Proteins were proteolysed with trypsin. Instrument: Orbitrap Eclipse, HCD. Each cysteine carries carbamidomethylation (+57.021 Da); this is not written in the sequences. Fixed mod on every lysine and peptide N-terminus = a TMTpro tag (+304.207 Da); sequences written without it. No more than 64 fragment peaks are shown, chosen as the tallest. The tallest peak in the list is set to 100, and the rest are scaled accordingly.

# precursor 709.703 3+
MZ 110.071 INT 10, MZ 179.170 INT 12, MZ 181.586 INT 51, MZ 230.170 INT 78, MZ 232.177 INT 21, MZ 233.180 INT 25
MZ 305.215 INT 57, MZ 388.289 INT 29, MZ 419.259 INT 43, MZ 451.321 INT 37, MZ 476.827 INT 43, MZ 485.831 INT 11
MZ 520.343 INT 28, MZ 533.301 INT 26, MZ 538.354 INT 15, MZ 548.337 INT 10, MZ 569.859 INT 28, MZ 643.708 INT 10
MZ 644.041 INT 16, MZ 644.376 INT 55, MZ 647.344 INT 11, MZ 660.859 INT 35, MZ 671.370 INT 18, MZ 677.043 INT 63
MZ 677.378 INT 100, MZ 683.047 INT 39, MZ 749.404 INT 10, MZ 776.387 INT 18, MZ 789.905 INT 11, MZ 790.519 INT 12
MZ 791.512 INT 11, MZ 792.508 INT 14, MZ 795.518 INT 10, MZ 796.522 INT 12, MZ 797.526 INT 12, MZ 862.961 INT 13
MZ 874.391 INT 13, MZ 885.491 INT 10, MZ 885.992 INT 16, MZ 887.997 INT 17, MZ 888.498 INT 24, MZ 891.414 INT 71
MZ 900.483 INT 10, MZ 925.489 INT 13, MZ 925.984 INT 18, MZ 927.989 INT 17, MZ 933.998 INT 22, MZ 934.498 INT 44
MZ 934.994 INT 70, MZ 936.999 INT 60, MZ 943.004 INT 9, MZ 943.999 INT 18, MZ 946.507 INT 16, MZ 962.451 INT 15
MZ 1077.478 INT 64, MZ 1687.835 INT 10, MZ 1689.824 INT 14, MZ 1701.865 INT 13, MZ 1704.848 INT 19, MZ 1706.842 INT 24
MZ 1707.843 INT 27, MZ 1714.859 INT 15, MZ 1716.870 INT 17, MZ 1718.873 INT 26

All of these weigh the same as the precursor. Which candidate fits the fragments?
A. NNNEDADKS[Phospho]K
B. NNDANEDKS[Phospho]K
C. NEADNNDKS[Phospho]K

Answer: A
b and y ions with a match: 8 for A, 5 for B and 4 for C.

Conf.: very high
Explained peaks:
451.321 → y1
419.259 → b1
533.301 → b2
647.344 → b3
776.387 → b4
891.414 → b5
962.451 → b6
1077.478 → b7
520.343 → y2-98
476.827 → y3-98^2
569.859 → y5-98^2
874.391 → b5-17
789.905 → b9-98^2
677.043 → precursor-98^3
305.215 → tag ion
677.378 → precursor-98^3+i